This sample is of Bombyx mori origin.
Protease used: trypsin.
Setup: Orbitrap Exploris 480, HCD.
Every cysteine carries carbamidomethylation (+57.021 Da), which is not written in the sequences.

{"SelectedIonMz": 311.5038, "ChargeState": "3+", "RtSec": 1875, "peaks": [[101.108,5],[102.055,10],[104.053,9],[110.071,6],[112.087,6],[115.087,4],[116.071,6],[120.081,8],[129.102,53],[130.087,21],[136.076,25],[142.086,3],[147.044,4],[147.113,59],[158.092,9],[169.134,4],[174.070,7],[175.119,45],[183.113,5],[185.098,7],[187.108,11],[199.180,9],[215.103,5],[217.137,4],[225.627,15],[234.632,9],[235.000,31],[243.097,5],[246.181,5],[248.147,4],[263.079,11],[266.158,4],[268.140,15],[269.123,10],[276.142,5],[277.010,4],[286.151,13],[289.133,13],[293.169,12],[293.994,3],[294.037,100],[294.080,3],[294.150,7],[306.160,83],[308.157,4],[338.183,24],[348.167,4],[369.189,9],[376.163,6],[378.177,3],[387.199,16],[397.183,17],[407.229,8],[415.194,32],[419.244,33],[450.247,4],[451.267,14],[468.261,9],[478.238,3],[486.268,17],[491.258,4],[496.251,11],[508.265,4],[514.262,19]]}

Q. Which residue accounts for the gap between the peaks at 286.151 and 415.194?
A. Peak-to-peak difference 129.043; matches glutamate (E), residue mass 129.043.

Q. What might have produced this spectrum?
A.
1. EREVIMR, probability 99%

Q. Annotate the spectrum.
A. 175.119 y1+ | 306.160 y2+ | 419.244 y3+ | 286.151 b2+ | 415.194 b3+ | 514.262 b4+ | 158.092 y1-NH3+ | 289.133 y2-NH3+ | 268.140 b2-H2O+ | 269.123 b2-NH3+ | 397.183 b3-H2O+ | 496.251 b4-H2O+ | 102.055 a1+ | 387.199 a3+ | 486.268 a4+ | 104.053 imm. M | 112.087 imm. R-NH3

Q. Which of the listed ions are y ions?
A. y1, y2 and y3.